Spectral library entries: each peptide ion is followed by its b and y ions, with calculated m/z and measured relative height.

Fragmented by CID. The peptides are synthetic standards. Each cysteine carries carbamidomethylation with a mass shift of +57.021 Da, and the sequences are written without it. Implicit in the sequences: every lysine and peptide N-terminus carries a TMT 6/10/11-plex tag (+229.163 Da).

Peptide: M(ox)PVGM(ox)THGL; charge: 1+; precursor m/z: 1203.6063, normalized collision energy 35
[377.206, 1.0] [b(1)]
[427.230, 2.0] [y(4)]
[573.327, 8.0] [b(3)]
[574.265, 1.0] [y(5)]
[630.348, 3.0] [b(4)]
[631.287, 7.0] [y(6)]
[730.355, 4.0] [y(7)]
[777.384, 9.0] [b(5)]
[827.408, 100.0] [y(8)]
[878.431, 11.0] [b(6)]
[1015.490, 31.0] [b(7)]
[1072.512, 16.0] [b(8)]

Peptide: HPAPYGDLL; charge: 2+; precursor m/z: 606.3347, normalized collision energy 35
[245.186, 1.0] [y(2)]
[367.229, 13.0] [b(1)]
[398.221, 3.0] [b(5)²⁺]
[426.732, 1.0] [b(6)²⁺]
[484.245, 100.0] [b(7)²⁺]
[535.319, 45.0] [b(3)]
[540.787, 70.0] [b(8)²⁺]
[677.350, 28.0] [y(6)]
[795.435, 4.0] [b(5)]
[845.440, 10.0] [y(8)]
[852.457, 2.0] [b(6)]
[967.484, 6.0] [b(7)]

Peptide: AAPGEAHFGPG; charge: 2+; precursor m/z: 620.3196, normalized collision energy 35
[230.114, 12.0] [y(3)]
[301.207, 6.0] [b(1)]
[372.244, 9.0] [b(2)]
[377.182, 9.0] [y(4)]
[432.232, 85.0] [b(7)²⁺]
[434.701, 2.0] [y(9)²⁺]
[505.766, 64.0] [b(8)²⁺]
[514.241, 9.0] [y(5)]
[526.319, 2.0] [b(4)]
[534.277, 100.0] [b(9)²⁺]
[582.804, 6.0] [b(10)²⁺]
[585.278, 15.0] [y(6)]
[655.361, 22.0] [b(5)]
[726.398, 36.0] [b(6)]
[863.457, 30.0] [b(7)]
[868.395, 5.0] [y(9)]
[939.432, 2.0] [y(10)]
[1010.526, 5.0] [b(8)]
[1067.547, 3.0] [b(9)]

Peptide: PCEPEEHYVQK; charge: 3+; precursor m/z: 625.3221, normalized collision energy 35
[376.276, 18.0] [y(1)]
[383.737, 2.0] [y(4)²⁺]
[452.266, 18.0] [y(5)²⁺]
[487.254, 10.0] [b(2)]
[504.334, 47.0] [y(2)]
[516.787, 14.0] [y(6)²⁺]
[554.750, 100.0] [b(7)²⁺]
[603.403, 83.0] [y(3)]
[636.282, 40.0] [b(8)²⁺]
[685.816, 33.0] [b(9)²⁺]
[694.356, 3.0] [y(9)²⁺]
[749.845, 13.0] [b(10)²⁺]
[766.466, 45.0] [y(4)]
[842.392, 28.0] [b(5)]
[903.525, 3.0] [y(5)]
[971.434, 40.0] [b(6)]
[1032.568, 1.0] [y(6)]
[1108.493, 3.0] [b(7)]

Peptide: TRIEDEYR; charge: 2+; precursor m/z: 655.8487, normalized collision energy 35
[338.182, 73.0] [y(2)]
[422.740, 6.0] [b(5)²⁺]
[467.225, 67.0] [y(3)]
[487.319, 6.0] [b(2)]
[568.793, 3.0] [b(7)²⁺]
[582.252, 13.0] [y(4)]
[600.403, 2.0] [b(3)]
[711.294, 1.0] [y(5)]
[729.446, 13.0] [b(4)]
[824.378, 4.0] [y(6)]
[844.473, 100.0] [b(5)]
[973.515, 58.0] [b(6)]
[1136.578, 9.0] [b(7)]

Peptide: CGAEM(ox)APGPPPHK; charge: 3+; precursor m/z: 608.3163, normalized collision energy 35
[257.171, 9.7] [y(2)²⁺]
[305.697, 12.9] [y(3)²⁺]
[354.224, 29.0] [y(4)²⁺]
[376.276, 22.6] [y(1)]
[402.750, 77.4] [y(5)²⁺]
[431.261, 6.5] [y(6)²⁺]
[479.787, 100.0] [y(7)²⁺]
[513.335, 16.1] [y(2)]
[515.306, 6.5] [y(8)²⁺]
[518.259, 12.9] [b(3)]
[588.823, 6.5] [y(9)²⁺]
[610.387, 9.7] [y(3)]
[647.302, 12.9] [b(4)]
[707.440, 51.6] [y(4)]
[724.337, 6.5] [b(12)²⁺]
[794.337, 12.9] [b(5)]
[804.493, 19.4] [y(5)]
[861.514, 9.7] [y(6)]
[865.375, 45.2] [b(6)]
[958.567, 12.9] [y(7)]
[1019.449, 29.0] [b(8)]

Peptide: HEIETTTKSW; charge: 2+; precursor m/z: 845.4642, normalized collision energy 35
[367.229, 42.0] [b(1)]
[496.272, 64.0] [b(2)]
[609.356, 39.0] [b(3)]
[649.387, 20.0] [y(3)]
[699.903, 100.0] [b(8)²⁺]
[738.398, 54.0] [b(4)]
[743.419, 86.0] [b(9)²⁺]
[750.435, 29.0] [y(4)]
[851.482, 13.0] [y(5)]
[940.494, 8.0] [b(6)]
[952.530, 59.0] [y(6)]
[1041.541, 8.0] [b(7)]
[1081.573, 63.0] [y(7)]
[1194.657, 77.0] [y(8)]
[1323.699, 54.0] [y(9)]